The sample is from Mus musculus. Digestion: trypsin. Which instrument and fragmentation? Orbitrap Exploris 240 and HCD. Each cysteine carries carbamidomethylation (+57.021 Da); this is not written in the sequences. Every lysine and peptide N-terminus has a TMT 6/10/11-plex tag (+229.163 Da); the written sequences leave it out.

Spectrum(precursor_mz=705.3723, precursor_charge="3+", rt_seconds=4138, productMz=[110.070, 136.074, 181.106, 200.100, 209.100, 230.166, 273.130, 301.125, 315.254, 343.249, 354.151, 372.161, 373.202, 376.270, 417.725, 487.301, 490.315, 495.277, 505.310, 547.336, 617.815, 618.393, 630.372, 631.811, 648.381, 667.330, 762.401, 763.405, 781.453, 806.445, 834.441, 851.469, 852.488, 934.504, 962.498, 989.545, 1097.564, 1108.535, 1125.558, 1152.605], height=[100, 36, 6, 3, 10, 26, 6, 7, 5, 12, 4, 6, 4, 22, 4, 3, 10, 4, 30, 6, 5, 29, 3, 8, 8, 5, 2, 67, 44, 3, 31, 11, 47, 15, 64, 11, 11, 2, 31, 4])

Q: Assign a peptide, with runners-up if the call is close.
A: LFGTDAQYHAYIEK
ID confidence: 99%

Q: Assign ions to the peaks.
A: {"imm. H": 110.070, "b5": 763.405, "b7": 962.498, "y5": 852.488, "y4": 781.453, "imm. Y": 136.074, "b6": 834.441, "b8": 1125.558, "y2": 505.310, "y3": 618.393, "tag ion": 230.166, "y1": 376.270, "a7": 934.504, "b1": 343.249, "y6": 989.545, "a8": 1097.564, "int HA": 209.100, "b2": 490.315, "b4": 648.381, "b9²⁺": 631.811, "int YH": 301.125, "b3": 547.336, "int YHA": 372.161, "int YH-CO": 273.130, "int HA-CO": 181.106, "b10²⁺": 667.330, "a1": 315.254, "y7": 1152.605, "y6²⁺": 495.277, "y2-H2O": 487.301, "a6": 806.445, "b4-H2O": 630.372, "int AQ": 200.100, "b8-NH3": 1108.535}